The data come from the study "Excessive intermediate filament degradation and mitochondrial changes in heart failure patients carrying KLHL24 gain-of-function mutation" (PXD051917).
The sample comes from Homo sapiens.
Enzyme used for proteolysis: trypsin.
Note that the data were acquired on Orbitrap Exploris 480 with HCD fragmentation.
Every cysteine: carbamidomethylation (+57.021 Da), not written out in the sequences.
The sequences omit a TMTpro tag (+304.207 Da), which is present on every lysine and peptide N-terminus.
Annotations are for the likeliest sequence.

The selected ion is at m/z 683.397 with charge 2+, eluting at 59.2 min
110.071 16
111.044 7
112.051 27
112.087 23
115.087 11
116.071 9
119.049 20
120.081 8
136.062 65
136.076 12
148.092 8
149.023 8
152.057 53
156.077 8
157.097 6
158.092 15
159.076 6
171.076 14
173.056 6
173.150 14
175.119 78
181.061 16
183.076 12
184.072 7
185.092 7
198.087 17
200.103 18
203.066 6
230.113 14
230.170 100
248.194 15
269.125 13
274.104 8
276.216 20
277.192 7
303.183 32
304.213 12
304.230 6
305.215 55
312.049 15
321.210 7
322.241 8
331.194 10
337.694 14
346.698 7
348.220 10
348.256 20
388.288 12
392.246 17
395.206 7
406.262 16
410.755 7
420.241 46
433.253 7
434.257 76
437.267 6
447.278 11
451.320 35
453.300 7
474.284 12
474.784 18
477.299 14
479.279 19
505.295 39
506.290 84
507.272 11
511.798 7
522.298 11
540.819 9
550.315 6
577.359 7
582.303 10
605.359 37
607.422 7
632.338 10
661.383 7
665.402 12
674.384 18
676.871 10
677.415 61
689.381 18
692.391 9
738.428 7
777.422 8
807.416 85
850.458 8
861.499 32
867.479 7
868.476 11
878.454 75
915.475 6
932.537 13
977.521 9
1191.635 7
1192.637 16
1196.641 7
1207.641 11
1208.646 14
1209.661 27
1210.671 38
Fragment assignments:
* 434.257 = b1
* 677.415 = y3
* 305.215 = cleaved tag
* 505.295 = b2
* 451.320 = y1
* 861.499 = y5
* 689.381 = b4
* 406.262 = a1
* 477.299 = a2
* 932.537 = y6
* 661.383 = a4
* 915.475 = b6
Sequence: EAPSPEK [0.75]
Measured neutral mass: 1364.779 Da